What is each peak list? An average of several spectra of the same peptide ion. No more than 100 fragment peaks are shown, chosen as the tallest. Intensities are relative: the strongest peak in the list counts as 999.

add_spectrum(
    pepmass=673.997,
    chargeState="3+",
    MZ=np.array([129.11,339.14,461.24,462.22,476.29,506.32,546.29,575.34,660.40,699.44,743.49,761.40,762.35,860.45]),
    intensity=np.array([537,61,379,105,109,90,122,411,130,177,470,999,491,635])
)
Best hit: GVTC[+57.0215]QLISSTLVDANN[+0.9840]GNR
Confidence: leaning, 70%
Close rivals: GVTC[+57.0215]QLISSTLVDANNGN[+0.9840]R (doubtful, 15%)
These differ only in where the modification sits.
Fragment ions (best match): a2 = 129.11 | y4 = 461.24 | y4 iso1 = 462.22 | b5 = 546.29 | y5 = 575.34 | y7 = 761.40 | y7 iso1 = 762.35 | y8 = 860.45

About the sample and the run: Organism: Zea mays. Which fragmentation method? HCD. Expect fragment mass errors of up to 0.5 m/z.